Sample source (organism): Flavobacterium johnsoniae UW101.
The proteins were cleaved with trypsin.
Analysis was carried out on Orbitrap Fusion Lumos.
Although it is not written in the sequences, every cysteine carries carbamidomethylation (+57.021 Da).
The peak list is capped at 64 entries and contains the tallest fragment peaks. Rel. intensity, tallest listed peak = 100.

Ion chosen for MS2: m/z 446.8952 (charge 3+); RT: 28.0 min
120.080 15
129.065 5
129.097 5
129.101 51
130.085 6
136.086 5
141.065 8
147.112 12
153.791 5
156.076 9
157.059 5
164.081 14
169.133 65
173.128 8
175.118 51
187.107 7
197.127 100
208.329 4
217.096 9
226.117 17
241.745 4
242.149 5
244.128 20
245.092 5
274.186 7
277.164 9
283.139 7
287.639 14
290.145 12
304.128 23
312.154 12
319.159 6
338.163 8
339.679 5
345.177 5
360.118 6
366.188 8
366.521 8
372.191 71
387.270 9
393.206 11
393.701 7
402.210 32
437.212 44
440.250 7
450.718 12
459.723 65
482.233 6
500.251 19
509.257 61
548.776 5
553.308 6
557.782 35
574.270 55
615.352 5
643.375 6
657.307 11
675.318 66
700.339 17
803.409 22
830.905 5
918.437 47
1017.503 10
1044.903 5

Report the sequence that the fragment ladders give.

Precursor at m/z 446.8952 and 3+, hence neutral mass 1337.664 Da.

The y-ion series, read from the C-terminus, with a start of 19.018 (water plus a proton):
y1 175.118: +156.100 = R
y2 290.145: +115.027 = D
y3 437.212: +147.067 = F
y4 574.270: +137.058 = H
y5 675.318: +101.048 = T
y6 803.409: +128.091 = K
y7 918.437: +115.028 = D
y8 1017.503: +99.066 = V
MH+ - last y ion: 321.17 = an unread stretch

From these steps alone: <gap 321.17>VDKTHFDR.

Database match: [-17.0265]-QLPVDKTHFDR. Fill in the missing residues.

- [-17.0265]-QLP: calculated 321.169, observed 321.17
Total: 1337.673 Da calculated, 1337.664 Da from the precursor.

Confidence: very high, 99%
Peak labels: F immonium = 120.080 | y1 = 175.118 | a2 = 197.127 | int DK = 244.128 | y4++ = 287.639 | y2 = 290.145 | int PVD = 312.154 | y5++ = 338.163 | int DKT = 345.177 | y9+++ = 372.191 | y6-H2O++ = 393.206 | y6-NH3++ = 393.701 | y6++ = 402.210 | y3 = 437.212 | int PVDK = 440.250 | y7-H2O++ = 450.718 | y7++ = 459.723 | int DKTH = 482.233 | y8-H2O++ = 500.251 | y8++ = 509.257 | y9-H2O++ = 548.776 | y9++ = 557.782 | y4 = 574.270 | y5-H2O = 657.307 | y5 = 675.318 | y6 = 803.409 | y7 = 918.437 | y8 = 1017.503